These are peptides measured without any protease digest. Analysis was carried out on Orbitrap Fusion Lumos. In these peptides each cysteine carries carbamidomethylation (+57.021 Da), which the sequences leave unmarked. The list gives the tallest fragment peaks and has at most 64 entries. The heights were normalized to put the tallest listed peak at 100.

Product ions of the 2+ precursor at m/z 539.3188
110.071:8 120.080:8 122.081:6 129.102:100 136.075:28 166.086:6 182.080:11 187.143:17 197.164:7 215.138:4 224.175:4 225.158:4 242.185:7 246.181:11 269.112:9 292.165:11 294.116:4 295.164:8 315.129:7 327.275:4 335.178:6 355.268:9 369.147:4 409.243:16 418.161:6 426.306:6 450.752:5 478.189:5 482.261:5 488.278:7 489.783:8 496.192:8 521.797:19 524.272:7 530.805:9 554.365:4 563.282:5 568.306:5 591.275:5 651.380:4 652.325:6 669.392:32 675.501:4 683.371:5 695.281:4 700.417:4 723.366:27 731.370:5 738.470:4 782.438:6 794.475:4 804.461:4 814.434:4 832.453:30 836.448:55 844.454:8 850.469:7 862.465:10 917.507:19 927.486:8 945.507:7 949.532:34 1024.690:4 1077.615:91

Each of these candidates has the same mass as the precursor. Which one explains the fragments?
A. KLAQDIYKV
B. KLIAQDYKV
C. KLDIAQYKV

Answer B: KLIAQDYKV. Count of matched b and y ions: 7 for A, 13 for B and 7 for C.

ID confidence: secure
Marked peaks: y2 +KV at 246.181 | y3 +Y at 409.243 | y4 +D at 524.272 | y5 +Q at 652.325 | y6 +A at 723.366 | y7 +I at 836.448 | y8 +L at 949.532 | b2 +KL at 242.185 | b3 +I at 355.268 | b4 +A at 426.306 | b5 +Q at 554.365 | b6 +D at 669.392 | b7 +Y at 832.453 | b2-H2O at 224.175 | b2-NH3 at 225.158 | b6-H2O at 651.380 | b7-H2O at 814.434 | a3 at 327.275 | a7 at 804.461 | parent-NH3^2 at 530.805 | internal-AQD at 315.129 | internal-AQDY at 478.189 | imm Y at 136.075